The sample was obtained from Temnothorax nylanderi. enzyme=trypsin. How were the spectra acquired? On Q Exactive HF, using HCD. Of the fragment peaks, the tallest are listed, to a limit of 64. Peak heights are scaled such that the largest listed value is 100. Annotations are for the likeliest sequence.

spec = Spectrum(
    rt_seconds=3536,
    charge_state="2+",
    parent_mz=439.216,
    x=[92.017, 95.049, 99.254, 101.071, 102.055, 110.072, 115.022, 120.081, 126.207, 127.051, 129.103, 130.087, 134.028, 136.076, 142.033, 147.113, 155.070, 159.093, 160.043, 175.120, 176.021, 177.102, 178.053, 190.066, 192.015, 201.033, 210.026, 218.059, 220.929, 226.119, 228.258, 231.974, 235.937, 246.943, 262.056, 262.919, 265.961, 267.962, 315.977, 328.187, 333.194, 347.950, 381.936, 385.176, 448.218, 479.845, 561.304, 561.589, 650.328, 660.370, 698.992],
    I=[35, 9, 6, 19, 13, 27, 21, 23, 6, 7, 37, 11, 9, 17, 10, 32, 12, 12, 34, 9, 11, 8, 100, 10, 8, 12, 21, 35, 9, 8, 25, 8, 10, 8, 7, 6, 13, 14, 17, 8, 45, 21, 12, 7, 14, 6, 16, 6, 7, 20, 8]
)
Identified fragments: 147.11 (y1); 333.19 (y2); 448.22 (y3); 561.30 (y4); 660.37 (y5); 218.06 (b2); 129.10 (y1-H2O); 130.09 (y1-NH3); 190.07 (a2); 328.19 (internal VID); 159.09 (immonium W)
Best hit: GC[Carbamidomethyl]VIDWK (near certain)
Modified residues: carbamidomethylation on C2; Calculated mass: 876.4164 Da; Bond coverage: 5 of 6; Precursor neutral mass: 876.417 Da; Residues whose order the peaks leave open: G1-C2